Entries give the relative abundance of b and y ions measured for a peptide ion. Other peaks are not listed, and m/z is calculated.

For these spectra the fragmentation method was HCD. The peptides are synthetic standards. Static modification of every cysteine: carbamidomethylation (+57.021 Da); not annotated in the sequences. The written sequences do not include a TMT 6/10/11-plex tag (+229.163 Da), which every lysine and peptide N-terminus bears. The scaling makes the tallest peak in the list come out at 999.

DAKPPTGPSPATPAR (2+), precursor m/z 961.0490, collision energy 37
175.1190;120[y1] 343.2088;90[y3]
345.1971;170[b1] 416.2343;90[b2]
427.2299;20[y9^2+] 444.2565;30[y4]
526.2802;10[y11^2+] 563.3370;30[b7^2+]
574.8066;140[y12^2+] 611.8635;10[b8^2+]
612.3464;80[y6] 655.3795;70[b9^2+]
703.9058;20[b10^2+] 739.4244;70[b11^2+]
753.4355;100[y13^2+] 773.4922;629[b3]
788.9540;519[y14^2+] 789.9482;80[b12^2+]
796.4312;60[y8] 853.4526;100[y9]
870.5449;40[b4] 873.9932;30[b14^2+]
954.5003;30[y10] 1051.5531;120[y11]
1068.6454;40[b6] 1125.6669;30[b7]
1148.6058;999[y12] 1309.7516;20[b9]
1477.8416;20[b11] 1505.8638;40[y13]
1576.9009;90[y14] 1578.8892;20[b12]
1746.9790;40[b14]

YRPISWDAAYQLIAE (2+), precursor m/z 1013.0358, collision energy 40
148.0604;90[y1] 219.0975;100[y2]
393.2336;30[b1] 549.3347;80[b2]
574.3085;999[b7^2+] 609.8271;589[b8^2+]
645.3456;889[b9^2+] 726.8773;330[b10^2+]
759.4715;20[b4] 790.9066;330[b11^2+]
846.5035;30[b5] 1032.5828;20[b6]
1147.6097;240[b7] 1218.6469;60[b8]
1289.6840;140[b9] 1452.7473;50[b10]
1580.8059;20[b11]

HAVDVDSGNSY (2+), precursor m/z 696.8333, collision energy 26
182.0812;70[y1] 269.1132;240[y2]
367.2291;80[b1] 376.2186;40[b5^2+]
383.1561;40[y3] 433.7321;250[b6^2+]
438.2662;110[b2] 440.1776;20[y4]
477.2481;200[b7^2+] 505.7589;200[b8^2+]
527.2096;60[y5] 537.3347;260[b3]
562.7803;669[b9^2+] 606.2963;999[b10^2+]
642.2366;50[y6] 652.3616;400[b4]
741.3050;20[y7] 751.4300;460[b5]
856.3319;10[y8] 866.4570;639[b6]
953.4890;280[b7] 1010.5104;380[b8]
1124.5533;340[b9] 1211.5854;30[b10]

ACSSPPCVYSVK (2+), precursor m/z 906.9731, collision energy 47
301.2073;999[b1] 376.2757;769[y1]
461.2380;899[b2] 475.3441;220[y2]
548.2700;609[b3] 562.3762;300[y3]
635.3020;579[b4] 725.4395;180[y4]
824.5079;50[y5] 984.5386;30[y6]
989.4382;40[b7] 1081.5913;30[y7]
1088.5066;10[b8] 1178.6440;20[y8]

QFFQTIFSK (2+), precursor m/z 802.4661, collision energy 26
358.2288;719[b1] 376.2757;220[y1]
463.3078;480[y2] 505.2972;460[b2]
610.3762;799[y3] 652.3656;420[b3]
723.4603;320[y4] 780.4242;829[b4]
824.5079;619[y5] 881.4719;370[b5]
952.5665;549[y6] 994.5559;609[b6]
1099.6349;549[y7] 1141.6244;390[b7]
1246.7034;999[y8]

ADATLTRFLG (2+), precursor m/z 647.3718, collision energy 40
189.1234;160[y2] 301.2073;420[b1]
336.1918;60[y3] 404.2398;40[y7^2+]
416.2343;999[b2] 479.7796;559[b7^2+]
487.2714;350[b3] 492.2929;140[y4]
553.3138;70[b8^2+] 588.3190;989[b4]
593.3406;140[y5] 701.4031;709[b5]
706.4246;80[y6] 802.4508;240[b6]
807.4723;90[y7] 878.5094;919[y8]
993.5364;210[y9]

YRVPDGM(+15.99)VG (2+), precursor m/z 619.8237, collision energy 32
175.1077;80[y2] 393.2336;30[b1]
430.7450;999[b5^2+] 459.2558;20[b6^2+]
532.7734;250[b7^2+] 549.3347;60[b2]
582.3077;160[b8^2+] 591.2443;50[y6]
648.4031;40[b3] 690.3127;20[y7]
860.4828;30[b5] 917.5042;20[b6]
1064.5397;50[b7]

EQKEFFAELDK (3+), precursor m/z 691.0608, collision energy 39
359.2128;260[b1] 376.2757;999[y1]
422.7683;120[b3^2+] 487.2896;609[b4^2+]
491.3027;270[y2] 560.8238;480[b5^2+]
604.3867;270[y3] 634.3580;360[b6^2+]
669.8765;260[b7^2+] 733.4293;190[y4]
734.3978;350[b8^2+] 790.9399;60[b9^2+]
792.9555;30[y9^2+] 804.4664;220[y5]
844.5293;20[b3] 848.4534;190[b10^2+]
856.9848;70[y10^2+] 951.5349;120[y6]
973.5718;40[b4] 1098.6033;70[y7]
1120.6403;30[b5] 1227.6459;20[y8]
1267.7087;20[b6] 1338.7458;20[b7]

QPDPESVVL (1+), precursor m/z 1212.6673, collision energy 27
330.2387;30[y3] 358.2288;310[b1]
570.3085;999[b3] 643.3661;50[y6]
667.3613;10[b4] 796.4039;110[b5]
855.4458;200[y8] 883.4359;80[b6]
982.5043;210[b7] 1081.5728;250[b8]

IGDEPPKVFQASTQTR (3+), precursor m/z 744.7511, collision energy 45
175.1190;350[y1] 276.1666;60[y2]
343.2543;190[b1] 400.2757;120[b2]
404.2252;50[y3] 505.2729;60[y4]
515.3027;999[b3] 592.3049;70[y5]
598.3580;180[b7^2+] 644.3453;400[b4]
647.8922;70[b8^2+] 663.3420;90[y6]
721.4264;30[b9^2+] 741.3980;60[b5]
746.4277;60[y11^2+] 785.4557;30[b10^2+]
791.4006;70[y7] 794.9540;40[y12^2+]
820.9742;10[b11^2+] 838.4508;10[b6]
938.4690;130[y8] 1037.5375;120[y9]
1394.7953;10[y10] 1491.8481;30[y11]
1588.9009;10[y12]

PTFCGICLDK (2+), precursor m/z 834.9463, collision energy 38
327.2230;30[b1] 376.2757;999[y1]
428.2707;290[b2] 491.3027;180[y2]
575.3391;160[b3] 604.3867;110[y3]
735.3697;130[b4] 764.4174;280[y4]
792.3912;210[b5] 877.5015;210[y5]
905.4752;150[b6] 934.5229;130[y6]
1065.5059;100[b7] 1094.5536;90[y7]
1178.5900;30[b8] 1241.6219;60[y8]
1293.6169;150[b9] 1342.6697;20[y9]

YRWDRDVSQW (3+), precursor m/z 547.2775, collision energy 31
205.0972;546[y1] 275.1710;320[b2^2+]
425.7241;773[b4^2+] 503.7747;213[b5^2+]
561.2881;839[b6^2+] 610.8223;173[b7^2+]
654.3383;653[b8^2+] 718.3676;999[b9^2+]
790.3842;320[y6] 850.4409;120[b4]
905.4112;120[y7] 1091.4905;133[y8]

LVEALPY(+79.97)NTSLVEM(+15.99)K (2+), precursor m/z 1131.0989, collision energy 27
343.2543;130[b1] 376.2757;70[y1]
442.3227;160[b2] 523.3112;80[y2]
571.3653;210[b3] 642.4024;360[b4]
652.3537;90[y3] 751.4221;50[y4]
753.8593;40[y10^2+] 755.4865;999[b5]
810.4013;20[y11^2+] 864.5062;20[y5]
951.5382;30[y6] 1095.5688;20[b7]
1166.6288;20[y8] 1209.6118;20[b8]
1310.6595;10[b9] 1506.7113;480[y10]
1609.8440;30[b12] 1619.7953;80[y11]
1690.8324;60[y12] 1738.8866;30[b13]
1819.8750;20[y13] 1918.9435;20[y14]

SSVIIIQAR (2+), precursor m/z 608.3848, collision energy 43
175.1190;669[y1] 246.1561;110[y2]
317.2022;160[b1] 374.2146;70[y3]
404.2343;450[b2] 487.2987;80[y4]
503.3027;999[b3] 600.3828;80[y5]
616.3867;929[b4] 713.4669;50[y6]
729.4708;310[b5] 812.5353;40[y7]
842.5549;20[b6] 899.5673;50[y8]